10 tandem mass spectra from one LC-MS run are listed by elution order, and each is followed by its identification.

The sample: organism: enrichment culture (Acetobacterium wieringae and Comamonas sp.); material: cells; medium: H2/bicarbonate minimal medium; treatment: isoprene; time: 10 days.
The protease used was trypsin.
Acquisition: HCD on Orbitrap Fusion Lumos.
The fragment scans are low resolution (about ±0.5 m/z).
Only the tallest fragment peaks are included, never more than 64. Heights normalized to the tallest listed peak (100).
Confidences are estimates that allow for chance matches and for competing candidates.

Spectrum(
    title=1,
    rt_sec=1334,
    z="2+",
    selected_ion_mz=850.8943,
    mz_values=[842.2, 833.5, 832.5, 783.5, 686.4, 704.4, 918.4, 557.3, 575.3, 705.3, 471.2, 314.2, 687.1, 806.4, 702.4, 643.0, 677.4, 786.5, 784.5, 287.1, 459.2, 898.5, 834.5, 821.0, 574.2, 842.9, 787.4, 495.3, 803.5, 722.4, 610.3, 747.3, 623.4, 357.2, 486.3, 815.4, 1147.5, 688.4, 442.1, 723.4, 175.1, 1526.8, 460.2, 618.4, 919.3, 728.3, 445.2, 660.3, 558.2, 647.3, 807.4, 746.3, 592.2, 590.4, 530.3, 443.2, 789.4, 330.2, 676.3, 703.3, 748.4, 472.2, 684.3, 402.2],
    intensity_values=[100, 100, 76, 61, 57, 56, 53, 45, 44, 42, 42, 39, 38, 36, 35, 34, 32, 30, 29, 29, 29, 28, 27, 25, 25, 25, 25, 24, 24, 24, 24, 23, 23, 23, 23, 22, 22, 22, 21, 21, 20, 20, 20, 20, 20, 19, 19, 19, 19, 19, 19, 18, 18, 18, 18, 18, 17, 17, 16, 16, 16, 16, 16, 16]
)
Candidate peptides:
1. LSESRDDDTGAHIER (99%)
Assigned peaks:
* 842.2 = parent-H2O 2+
* 783.5 = y7
* 686.4 = y12 2+
* 918.4 = b8
* 643.0 = y11 2+ or b12 2+
* 784.5 = y7 13C
* 287.1 = y2-NH3
* 898.5 = y8
* 803.5 = b7
* 1147.5 = b11
* 688.4 = b6
* 175.1 = y1
* 1526.8 = b14
* 919.3 = b8 13C
* 660.3 = a6
* 330.2 = b3
* 402.2 = b7 2+

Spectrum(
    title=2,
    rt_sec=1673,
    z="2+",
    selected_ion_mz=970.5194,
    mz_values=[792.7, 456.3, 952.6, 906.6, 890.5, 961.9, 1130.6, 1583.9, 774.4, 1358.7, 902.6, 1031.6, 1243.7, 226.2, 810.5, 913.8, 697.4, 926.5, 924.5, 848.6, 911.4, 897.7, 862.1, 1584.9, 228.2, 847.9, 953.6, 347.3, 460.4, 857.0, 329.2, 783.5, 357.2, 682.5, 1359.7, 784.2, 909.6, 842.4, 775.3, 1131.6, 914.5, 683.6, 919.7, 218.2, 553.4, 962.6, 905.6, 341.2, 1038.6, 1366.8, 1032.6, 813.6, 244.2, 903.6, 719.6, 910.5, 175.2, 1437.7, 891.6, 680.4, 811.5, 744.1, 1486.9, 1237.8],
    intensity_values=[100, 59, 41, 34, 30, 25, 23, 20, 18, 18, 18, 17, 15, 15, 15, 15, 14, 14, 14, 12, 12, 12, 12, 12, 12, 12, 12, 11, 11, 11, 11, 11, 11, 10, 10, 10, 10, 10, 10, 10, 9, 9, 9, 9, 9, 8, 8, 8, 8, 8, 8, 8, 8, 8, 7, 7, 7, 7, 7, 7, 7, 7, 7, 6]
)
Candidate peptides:
1. INEPKDIVEKGQEIEAK (99%)
Assigned peaks:
* 792.7 = y14 2+
* 961.9 = parent-H2O 2+
* 1130.6 = y10
* 1583.9 = y14
* 774.4 = y7
* 1358.7 = y12
* 902.6 = y8
* 1031.6 = y9
* 1243.7 = y11
* 810.5 = b7
* 697.4 = b6
* 897.7 = b16 2+
* 862.1 = b15 2+
* 1584.9 = y14 13C
* 228.2 = b2
* 347.3 = y3
* 460.4 = y4
* 857.0 = y15 2+
* 329.2 = a3 or y3-H2O
* 783.5 = y14-H2O 2+
* 357.2 = b3
* 1359.7 = y12 13C
* 909.6 = b8
* 775.3 = y7 13C
* 1131.6 = y10 13C
* 218.2 = y2
* 1038.6 = b9
* 1032.6 = y9 13C
* 903.6 = y8 13C
* 910.5 = b8 13C
* 680.4 = b6-NH3
* 811.5 = b7 13C
* 744.1 = y13 2+
* 1486.9 = y13

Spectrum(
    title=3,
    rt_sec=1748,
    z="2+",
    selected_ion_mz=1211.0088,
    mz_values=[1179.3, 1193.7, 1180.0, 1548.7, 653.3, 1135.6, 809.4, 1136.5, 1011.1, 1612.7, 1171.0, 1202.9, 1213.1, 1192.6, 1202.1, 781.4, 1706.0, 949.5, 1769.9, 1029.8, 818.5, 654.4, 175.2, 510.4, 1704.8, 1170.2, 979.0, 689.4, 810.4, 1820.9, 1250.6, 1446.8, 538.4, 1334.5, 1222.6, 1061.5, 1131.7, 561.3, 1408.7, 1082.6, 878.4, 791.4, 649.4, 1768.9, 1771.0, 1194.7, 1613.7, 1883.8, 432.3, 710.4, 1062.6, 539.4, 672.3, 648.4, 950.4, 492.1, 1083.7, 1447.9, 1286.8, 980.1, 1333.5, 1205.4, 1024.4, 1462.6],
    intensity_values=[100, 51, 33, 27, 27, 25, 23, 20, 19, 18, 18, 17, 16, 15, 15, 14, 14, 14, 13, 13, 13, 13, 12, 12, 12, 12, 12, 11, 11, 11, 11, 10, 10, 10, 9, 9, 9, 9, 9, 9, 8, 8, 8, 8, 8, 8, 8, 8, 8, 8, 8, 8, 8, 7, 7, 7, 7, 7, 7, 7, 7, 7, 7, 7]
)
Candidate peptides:
1. IGETHDGVSQM[Oxidation]DWMEQEQER (99%)
Assigned peaks:
* 653.3 = b6
* 1135.6 = y8
* 809.4 = b8
* 1136.5 = y8 13C
* 1011.1 = y16 2+
* 1612.7 = y12
* 1202.1 = parent-H2O 2+
* 781.4 = a8
* 949.5 = y7
* 818.5 = y6
* 654.4 = b6 13C
* 175.2 = y1
* 510.4 = a5
* 1704.8 = a15
* 689.4 = y5
* 810.4 = b8 13C
* 1250.6 = y9
* 538.4 = b5
* 1061.5 = y17 2+
* 561.3 = y4
* 878.4 = b9-H2O
* 791.4 = b8-H2O
* 1768.9 = y14
* 1613.7 = y12 13C
* 1883.8 = y15
* 432.3 = y3
* 710.4 = b7
* 672.3 = y5-NH3
* 950.4 = y7 13C
* 1286.8 = b12
* 1024.4 = b10

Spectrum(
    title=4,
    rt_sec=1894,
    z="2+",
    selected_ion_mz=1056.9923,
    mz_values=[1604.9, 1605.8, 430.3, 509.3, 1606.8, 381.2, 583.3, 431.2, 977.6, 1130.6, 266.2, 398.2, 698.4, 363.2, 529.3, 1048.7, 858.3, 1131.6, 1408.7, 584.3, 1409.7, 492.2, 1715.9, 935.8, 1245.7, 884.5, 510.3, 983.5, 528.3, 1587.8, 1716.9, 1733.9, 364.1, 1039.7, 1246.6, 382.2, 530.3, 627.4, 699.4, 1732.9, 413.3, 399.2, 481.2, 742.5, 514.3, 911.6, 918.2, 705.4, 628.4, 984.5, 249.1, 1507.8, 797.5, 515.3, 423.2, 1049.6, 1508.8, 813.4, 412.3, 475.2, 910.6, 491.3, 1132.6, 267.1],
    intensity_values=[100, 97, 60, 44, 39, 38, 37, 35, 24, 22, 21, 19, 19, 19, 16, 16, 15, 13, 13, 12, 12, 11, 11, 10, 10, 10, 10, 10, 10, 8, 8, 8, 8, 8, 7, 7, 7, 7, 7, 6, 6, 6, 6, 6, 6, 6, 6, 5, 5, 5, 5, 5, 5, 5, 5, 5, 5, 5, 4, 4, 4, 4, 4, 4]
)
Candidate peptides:
1. NEHQPVYDFVADDGITHR (99%)
Assigned peaks:
* 1604.9 = y14
* 1605.8 = y14 13C
* 509.3 = b4
* 381.2 = b3
* 583.3 = y5
* 1130.6 = y10
* 698.4 = y6
* 363.2 = b3-H2O
* 1131.6 = y10 13C
* 1408.7 = y12
* 584.3 = y5 13C
* 1409.7 = y12 13C
* 492.2 = b4-NH3
* 1715.9 = y15-NH3
* 935.8 = y16 2+
* 1245.7 = y11
* 884.5 = y8
* 510.3 = b4 13C
* 983.5 = b8 or y9
* 1587.8 = b14
* 1716.9 = y15-NH3 13C
* 1733.9 = y15 13C
* 1246.6 = y11 13C
* 382.2 = b3 13C
* 699.4 = y6 13C
* 1732.9 = y15
* 413.3 = y3
* 481.2 = a4
* 705.4 = b6
* 1507.8 = y13
* 1508.8 = y13 13C
* 813.4 = y7
* 491.3 = b4-H2O

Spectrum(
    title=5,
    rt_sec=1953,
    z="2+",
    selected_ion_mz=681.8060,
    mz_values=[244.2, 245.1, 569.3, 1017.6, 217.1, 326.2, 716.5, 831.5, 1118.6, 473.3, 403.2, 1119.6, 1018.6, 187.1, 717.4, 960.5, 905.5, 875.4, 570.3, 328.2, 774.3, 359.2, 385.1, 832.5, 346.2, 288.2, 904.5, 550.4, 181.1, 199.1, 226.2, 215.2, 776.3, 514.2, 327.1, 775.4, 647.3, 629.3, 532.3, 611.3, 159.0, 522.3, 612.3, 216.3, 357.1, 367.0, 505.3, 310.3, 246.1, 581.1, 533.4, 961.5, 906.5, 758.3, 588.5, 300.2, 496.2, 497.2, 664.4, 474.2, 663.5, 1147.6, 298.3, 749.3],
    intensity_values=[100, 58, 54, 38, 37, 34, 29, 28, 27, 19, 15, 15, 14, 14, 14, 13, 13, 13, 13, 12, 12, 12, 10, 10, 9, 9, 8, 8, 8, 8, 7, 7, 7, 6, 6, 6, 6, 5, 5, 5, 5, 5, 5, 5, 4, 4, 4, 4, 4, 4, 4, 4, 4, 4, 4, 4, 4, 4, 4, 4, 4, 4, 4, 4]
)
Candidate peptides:
1. DETGEDFPLDPK (99%)
Assigned peaks:
* 244.2 = y2
* 569.3 = y5
* 1017.6 = y9
* 217.1 = a2
* 716.5 = y6
* 831.5 = y7
* 1118.6 = y10
* 403.2 = b4
* 1018.6 = y9 13C
* 717.4 = y6 13C
* 960.5 = y8
* 570.3 = y5 13C
* 328.2 = b3-H2O
* 359.2 = y3
* 385.1 = b4-H2O
* 832.5 = y7 13C
* 346.2 = b3
* 226.2 = y2-H2O
* 776.3 = b7-H2O
* 514.2 = b5-H2O
* 647.3 = b6
* 629.3 = b6-H2O
* 532.3 = b5
* 961.5 = y8 13C

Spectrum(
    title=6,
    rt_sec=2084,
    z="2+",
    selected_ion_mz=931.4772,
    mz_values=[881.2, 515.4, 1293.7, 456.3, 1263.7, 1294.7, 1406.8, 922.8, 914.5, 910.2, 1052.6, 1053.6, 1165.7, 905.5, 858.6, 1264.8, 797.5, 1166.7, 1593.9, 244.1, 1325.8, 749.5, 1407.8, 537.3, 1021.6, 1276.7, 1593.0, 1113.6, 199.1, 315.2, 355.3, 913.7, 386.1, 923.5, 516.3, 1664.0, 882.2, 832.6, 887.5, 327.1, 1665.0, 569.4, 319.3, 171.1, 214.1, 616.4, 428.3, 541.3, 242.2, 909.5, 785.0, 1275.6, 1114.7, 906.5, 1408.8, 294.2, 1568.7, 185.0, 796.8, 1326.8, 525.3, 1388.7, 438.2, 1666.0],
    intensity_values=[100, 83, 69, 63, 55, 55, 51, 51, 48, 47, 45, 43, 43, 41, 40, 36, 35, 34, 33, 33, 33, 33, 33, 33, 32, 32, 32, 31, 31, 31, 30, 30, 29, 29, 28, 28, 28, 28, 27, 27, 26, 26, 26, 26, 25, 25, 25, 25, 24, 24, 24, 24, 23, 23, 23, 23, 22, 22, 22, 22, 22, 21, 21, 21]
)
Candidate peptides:
1. TPAGEIQLFRPDENFK (99%)
Assigned peaks:
* 881.2 = y15 2+
* 1293.7 = y10
* 456.3 = b5
* 1294.7 = y10 13C
* 1406.8 = y11
* 922.8 = parent-H2O 2+
* 1052.6 = y8
* 1165.7 = y9
* 905.5 = y7
* 858.6 = b15 2+
* 1166.7 = y9 13C
* 1593.9 = y13 13C
* 1325.8 = b12
* 749.5 = y6
* 1407.8 = y11 13C
* 537.3 = y4
* 1593.0 = y13
* 1113.6 = b10
* 199.1 = b2
* 1664.0 = y14
* 832.6 = y14 2+
* 887.5 = y7-H2O
* 327.1 = b4
* 1665.0 = y14 13C
* 569.4 = b6
* 171.1 = a2
* 428.3 = a5
* 541.3 = a6
* 242.2 = a3
* 785.0 = b14 2+
* 1114.7 = b10 13C
* 906.5 = y7 13C
* 294.2 = y2
* 1568.7 = b14
* 1326.8 = b12 13C
* 438.2 = b5-H2O

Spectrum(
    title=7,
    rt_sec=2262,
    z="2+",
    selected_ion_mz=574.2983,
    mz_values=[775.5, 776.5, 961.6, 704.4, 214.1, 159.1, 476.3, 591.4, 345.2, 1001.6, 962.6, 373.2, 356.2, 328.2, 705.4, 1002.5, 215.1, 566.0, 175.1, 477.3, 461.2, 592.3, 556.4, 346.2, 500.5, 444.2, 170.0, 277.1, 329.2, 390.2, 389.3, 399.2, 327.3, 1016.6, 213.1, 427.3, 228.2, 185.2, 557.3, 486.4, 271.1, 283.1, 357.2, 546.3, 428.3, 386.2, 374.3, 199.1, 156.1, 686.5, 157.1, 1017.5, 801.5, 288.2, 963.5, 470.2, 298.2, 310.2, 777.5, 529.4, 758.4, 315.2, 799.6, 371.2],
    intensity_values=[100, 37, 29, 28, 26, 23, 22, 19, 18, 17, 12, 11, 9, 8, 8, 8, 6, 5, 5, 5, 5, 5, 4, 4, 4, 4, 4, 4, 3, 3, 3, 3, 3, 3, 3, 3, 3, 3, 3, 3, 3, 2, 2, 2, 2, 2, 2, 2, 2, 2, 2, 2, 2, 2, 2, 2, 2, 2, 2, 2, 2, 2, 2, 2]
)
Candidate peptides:
1. WWALDSTIR (99%)
Assigned peaks:
* 775.5 = y7
* 776.5 = y7 13C
* 961.6 = y8
* 704.4 = y6
* 476.3 = y4
* 591.4 = y5
* 345.2 = a2
* 962.6 = y8 13C
* 373.2 = b2
* 356.2 = b2-NH3
* 705.4 = y6 13C
* 175.1 = y1
* 477.3 = y4 13C
* 592.3 = y5 13C
* 444.2 = b3
* 389.3 = y3
* 557.3 = b4
* 357.2 = b2-NH3 13C
* 374.3 = b2 13C
* 686.5 = y6-H2O
* 288.2 = y2
* 758.4 = y7-NH3

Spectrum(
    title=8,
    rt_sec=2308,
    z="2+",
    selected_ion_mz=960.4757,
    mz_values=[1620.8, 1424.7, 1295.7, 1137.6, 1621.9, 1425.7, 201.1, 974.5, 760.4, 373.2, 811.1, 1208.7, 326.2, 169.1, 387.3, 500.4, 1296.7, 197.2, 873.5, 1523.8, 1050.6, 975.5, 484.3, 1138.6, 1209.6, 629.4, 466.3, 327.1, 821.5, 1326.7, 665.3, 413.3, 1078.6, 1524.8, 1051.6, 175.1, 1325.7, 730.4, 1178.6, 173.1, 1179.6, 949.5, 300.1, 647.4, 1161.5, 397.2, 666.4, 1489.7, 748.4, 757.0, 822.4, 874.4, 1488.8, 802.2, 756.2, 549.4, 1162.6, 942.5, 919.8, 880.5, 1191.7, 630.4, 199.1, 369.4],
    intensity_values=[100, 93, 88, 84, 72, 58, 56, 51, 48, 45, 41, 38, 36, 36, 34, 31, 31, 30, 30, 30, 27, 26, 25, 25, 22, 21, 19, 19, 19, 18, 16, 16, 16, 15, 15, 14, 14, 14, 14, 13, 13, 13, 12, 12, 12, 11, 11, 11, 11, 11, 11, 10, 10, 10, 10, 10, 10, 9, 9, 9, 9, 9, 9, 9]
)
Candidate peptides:
1. AEVPVESAYTIMELPDR (99%)
Assigned peaks:
* 1620.8 = y14
* 1424.7 = y12
* 1295.7 = y11
* 1137.6 = y9
* 1621.9 = y14 13C
* 1425.7 = y12 13C
* 201.1 = b2
* 974.5 = y8
* 760.4 = y6
* 811.1 = y14 2+
* 1208.7 = y10
* 387.3 = y3
* 500.4 = y4
* 1296.7 = y11 13C
* 873.5 = y7
* 1523.8 = y13
* 975.5 = y8 13C
* 1138.6 = y9 13C
* 1209.6 = y10 13C
* 629.4 = y5
* 1524.8 = y13 13C
* 175.1 = y1
* 173.1 = a2
* 300.1 = b3
* 397.2 = b4
* 874.4 = y7 13C
* 1191.7 = y10-NH3
* 630.4 = y5 13C

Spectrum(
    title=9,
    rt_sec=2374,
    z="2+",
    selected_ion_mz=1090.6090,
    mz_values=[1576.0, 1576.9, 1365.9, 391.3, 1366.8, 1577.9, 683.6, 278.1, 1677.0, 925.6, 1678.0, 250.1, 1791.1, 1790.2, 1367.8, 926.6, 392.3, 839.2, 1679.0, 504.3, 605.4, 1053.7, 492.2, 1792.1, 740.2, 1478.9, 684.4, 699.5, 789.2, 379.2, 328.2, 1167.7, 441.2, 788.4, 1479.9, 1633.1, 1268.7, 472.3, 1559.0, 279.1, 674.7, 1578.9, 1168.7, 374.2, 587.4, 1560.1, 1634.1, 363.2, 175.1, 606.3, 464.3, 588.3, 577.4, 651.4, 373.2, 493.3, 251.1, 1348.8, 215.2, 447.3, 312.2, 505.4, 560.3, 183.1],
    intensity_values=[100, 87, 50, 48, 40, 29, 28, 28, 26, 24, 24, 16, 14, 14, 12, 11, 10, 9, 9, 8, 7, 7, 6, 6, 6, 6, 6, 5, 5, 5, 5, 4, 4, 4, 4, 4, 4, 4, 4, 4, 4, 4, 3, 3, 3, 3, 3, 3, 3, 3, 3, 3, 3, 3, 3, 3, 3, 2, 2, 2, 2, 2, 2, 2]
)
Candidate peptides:
1. NYILTPLPTNQPENIALIR (99%)
Assigned peaks:
* 1576.0 = y14
* 1576.9 = y14 13C
* 1365.9 = y12
* 391.3 = b3
* 1366.8 = y12 13C
* 683.6 = y12 2+
* 278.1 = b2
* 1677.0 = y15
* 925.6 = y8
* 1678.0 = y15 13C
* 250.1 = a2
* 1791.1 = y16 13C
* 1790.2 = y16
* 926.6 = y8 13C
* 392.3 = b3 13C
* 839.2 = y15 2+
* 504.3 = b4
* 605.4 = b5
* 1053.7 = y9
* 740.2 = y13 2+
* 1478.9 = y13
* 699.5 = y6
* 1167.7 = y10
* 788.4 = y14 2+
* 1479.9 = y13 13C
* 1268.7 = y11
* 472.3 = y4
* 1559.0 = y14-NH3
* 1168.7 = y10 13C
* 374.2 = b3-NH3
* 587.4 = b5-H2O
* 1560.1 = y14-NH3 13C
* 363.2 = a3
* 175.1 = y1
* 606.3 = b5 13C
* 577.4 = a5
* 373.2 = b3-H2O
* 1348.8 = y12-NH3
* 505.4 = b4 13C

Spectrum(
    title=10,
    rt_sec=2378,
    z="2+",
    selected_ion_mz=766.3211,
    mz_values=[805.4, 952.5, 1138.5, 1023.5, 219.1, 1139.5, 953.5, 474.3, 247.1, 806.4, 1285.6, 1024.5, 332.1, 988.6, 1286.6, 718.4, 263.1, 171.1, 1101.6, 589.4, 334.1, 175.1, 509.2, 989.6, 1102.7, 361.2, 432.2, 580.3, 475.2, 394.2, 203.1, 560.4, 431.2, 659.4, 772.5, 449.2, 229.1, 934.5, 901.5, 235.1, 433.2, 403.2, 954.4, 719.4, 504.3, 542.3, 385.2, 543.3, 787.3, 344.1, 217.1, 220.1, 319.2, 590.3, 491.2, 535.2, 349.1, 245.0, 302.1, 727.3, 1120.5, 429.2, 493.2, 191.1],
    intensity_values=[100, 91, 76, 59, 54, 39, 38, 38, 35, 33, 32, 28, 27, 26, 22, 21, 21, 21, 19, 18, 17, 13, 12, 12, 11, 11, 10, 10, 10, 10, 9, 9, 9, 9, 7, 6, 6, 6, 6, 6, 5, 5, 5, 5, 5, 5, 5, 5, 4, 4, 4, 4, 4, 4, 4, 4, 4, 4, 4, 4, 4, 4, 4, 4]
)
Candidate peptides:
1. DMFDAFSEDLGER (99%)
Assigned peaks:
* 805.4 = y7
* 952.5 = y8
* 1138.5 = y10
* 1023.5 = y9
* 219.1 = a2
* 1139.5 = y10 13C
* 953.5 = y8 13C
* 474.3 = y4
* 247.1 = b2
* 806.4 = y7 13C
* 1285.6 = y11
* 1024.5 = y9 13C
* 1286.6 = y11 13C
* 718.4 = y6
* 589.4 = y5
* 175.1 = y1
* 509.2 = b4
* 361.2 = y3
* 580.3 = b5
* 475.2 = y4 13C
* 394.2 = b3
* 229.1 = b2-H2O
* 934.5 = y8-H2O
* 403.2 = y7 2+
* 719.4 = y6 13C
* 787.3 = y7-H2O
* 344.1 = y3-NH3
* 590.3 = y5 13C
* 491.2 = b4-H2O
* 727.3 = b6
* 1120.5 = y10-H2O